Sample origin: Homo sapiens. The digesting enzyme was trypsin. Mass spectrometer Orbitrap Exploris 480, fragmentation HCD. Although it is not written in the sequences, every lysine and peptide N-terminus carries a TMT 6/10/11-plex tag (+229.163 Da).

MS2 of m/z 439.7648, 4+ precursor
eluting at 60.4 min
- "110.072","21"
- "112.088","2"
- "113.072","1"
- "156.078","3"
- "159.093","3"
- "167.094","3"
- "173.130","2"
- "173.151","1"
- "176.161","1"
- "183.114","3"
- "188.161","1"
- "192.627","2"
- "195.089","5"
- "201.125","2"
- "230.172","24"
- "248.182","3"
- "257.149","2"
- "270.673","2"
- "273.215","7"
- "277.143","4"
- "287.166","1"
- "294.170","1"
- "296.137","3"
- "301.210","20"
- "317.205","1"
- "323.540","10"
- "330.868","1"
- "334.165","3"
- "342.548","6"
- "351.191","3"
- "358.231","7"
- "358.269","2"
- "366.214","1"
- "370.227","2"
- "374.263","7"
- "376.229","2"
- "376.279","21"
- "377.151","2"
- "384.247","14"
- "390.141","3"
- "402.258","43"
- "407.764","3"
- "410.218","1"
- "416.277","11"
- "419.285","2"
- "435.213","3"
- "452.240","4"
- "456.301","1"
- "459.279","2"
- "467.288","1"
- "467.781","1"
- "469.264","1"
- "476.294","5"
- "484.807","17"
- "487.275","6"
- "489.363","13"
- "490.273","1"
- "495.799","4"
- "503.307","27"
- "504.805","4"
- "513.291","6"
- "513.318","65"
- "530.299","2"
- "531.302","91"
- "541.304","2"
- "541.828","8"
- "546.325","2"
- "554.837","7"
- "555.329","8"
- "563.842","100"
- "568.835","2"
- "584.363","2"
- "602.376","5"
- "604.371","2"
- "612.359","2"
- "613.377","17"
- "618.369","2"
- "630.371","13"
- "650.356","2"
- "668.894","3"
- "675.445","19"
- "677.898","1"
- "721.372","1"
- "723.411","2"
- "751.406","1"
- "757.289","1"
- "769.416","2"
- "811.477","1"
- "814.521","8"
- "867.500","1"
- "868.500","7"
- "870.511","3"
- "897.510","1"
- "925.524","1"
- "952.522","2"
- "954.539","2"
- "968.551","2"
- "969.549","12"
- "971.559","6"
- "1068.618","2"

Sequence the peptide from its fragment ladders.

The neutral mass is 1755.030 Da for the 4+ precursor at m/z 439.7648.

From the C-terminus, the y series, with water plus one proton (19.018) as its origin:
y1 376.279: +357.261 = K(+229.16)
y2 489.363: +113.084 = L/I
y3 675.445: +186.082 = W
Whole peptide (MH+) minus the last y ion: 1080.59 = a gap that this step does not resolve

In the b series, reading runs from the N-terminus and begins at a proton (1.007):
b1 301.210: +300.203 = A with the terminal +229.16
b2 402.258: +101.048 = T
b3 531.302: +129.044 = E
b4 630.371: +99.069 = V

b 630.371 plus y 675.445 differs from the neutral mass plus two protons by 451.23 = a gap that this step does not resolve

Reading, N- to C-terminus: ATEV(451.23 Da)WLK (unresolved stretches are given as masses). Each L may be isoleucine.

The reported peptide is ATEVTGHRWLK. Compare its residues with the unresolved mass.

Gap 451.23 -> TGHR (451.229)
Calculated mass 1755.020 Da; observed 1755.030 Da.

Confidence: 99%
Matched peaks:
| m/z | ion |
|---|---|
| 110.07 | imm H |
| 112.09 | imm R-17 |
| 159.09 | imm W |
| 167.09 | internal GH-28 |
| 173.13 | internal VT-28 |
| 183.11 | internal VT-18 |
| 195.09 | internal GH |
| 201.13 | internal VT |
| 230.17 | whole tag |
| 273.22 | a1 |
| 294.17 | internal HR |
| 296.14 | internal TGH |
| 301.21 | b1 |
| 323.54 | y5^3+ |
| 342.55 | y6^3+ |
| 351.19 | internal GHR |
| 358.27 | y1-18 |
| 374.26 | a2 |
| 376.23 | y7^3+ |
| 376.28 | y1 |
| 384.25 | b2-18 |
| 402.26 | b2 |
| 407.76 | y4-17^2+ |
| 416.28 | y4^2+ |
| 452.24 | internal TGHR |
| 476.29 | y5-17^2+ |
| 484.81 | y5^2+ |
| 489.36 | y2 |
| 503.31 | a3 |
| 504.81 | y6-17^2+ |
| 513.29 | b3-18 |
| 513.32 | y6^2+ |
| 531.30 | b3 |
| 541.30 | b8^2+ |
| 554.84 | y7-18^2+ |
| 555.33 | y7-17^2+ |
| 563.84 | y7^2+ |
| 602.38 | a4 |
| 604.37 | y8-18^2+ |
| 612.36 | b4-18 |
| 613.38 | y8^2+ |
| 630.37 | b4 |
| 668.89 | y9-18^2+ |
| 675.45 | y3 |
| 677.90 | y9^2+ |
| 814.52 | y4-17 |